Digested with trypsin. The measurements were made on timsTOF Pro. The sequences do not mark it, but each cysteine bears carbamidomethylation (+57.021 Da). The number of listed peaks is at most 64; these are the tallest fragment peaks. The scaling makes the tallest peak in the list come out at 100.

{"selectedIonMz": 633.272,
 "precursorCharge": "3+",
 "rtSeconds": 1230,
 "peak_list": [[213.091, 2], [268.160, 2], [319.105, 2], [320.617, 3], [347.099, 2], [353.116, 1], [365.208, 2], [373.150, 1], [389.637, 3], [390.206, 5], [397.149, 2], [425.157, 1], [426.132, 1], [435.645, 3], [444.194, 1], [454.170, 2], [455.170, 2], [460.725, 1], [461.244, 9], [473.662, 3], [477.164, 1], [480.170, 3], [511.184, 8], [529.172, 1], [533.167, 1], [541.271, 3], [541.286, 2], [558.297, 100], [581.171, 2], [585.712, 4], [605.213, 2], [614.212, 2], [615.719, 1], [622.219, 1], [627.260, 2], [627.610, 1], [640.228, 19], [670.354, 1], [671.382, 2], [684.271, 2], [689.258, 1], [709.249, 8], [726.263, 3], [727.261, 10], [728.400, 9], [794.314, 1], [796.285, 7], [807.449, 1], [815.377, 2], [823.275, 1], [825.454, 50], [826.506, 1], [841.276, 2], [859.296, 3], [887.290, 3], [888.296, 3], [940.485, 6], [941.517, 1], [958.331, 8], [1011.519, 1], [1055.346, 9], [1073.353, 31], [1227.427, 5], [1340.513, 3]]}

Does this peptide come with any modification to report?
No, nothing to report.

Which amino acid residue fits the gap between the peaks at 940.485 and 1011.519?
The spacing comes out at 71.034. That corresponds to alanine (A), residue mass 71.037.

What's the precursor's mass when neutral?
Taking the proton mass 1.00728 off the m/z and then multiplying by 3 gives 1896.794 Da.

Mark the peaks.
390.206 y4, 461.244 y5, 558.297 y6, 671.382 y7, 728.400 y8, 825.454 y9, 940.485 y10, 1011.519 y11, 397.149 b4, 454.170 b5, 511.184 b6, 640.228 b7, 320.617 b7^2+, 727.261 b8, 887.290 b9, 958.331 b10, 1073.353 b11, 585.712 b12^2+, 1227.427 b13, 614.212 b13^2+, 1340.513 b14, 541.271 y6-NH3, 807.449 y9-H2O, 622.219 b7-H2O, 709.249 b8-H2O, 1055.346 b11-H2O, 605.213 b13-H2O^2+, 859.296 a9, 627.260 p-H2O^3+, 319.105 int SCA, 347.099 int CAD, 888.296 b9 13C

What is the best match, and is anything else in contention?
HDSGGGESCADPGIPAGASR - 0.99

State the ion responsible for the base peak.
The peak at m/z 558.297 belongs to y6, i.e. the last 6 residues (PAGASR), charge 1+.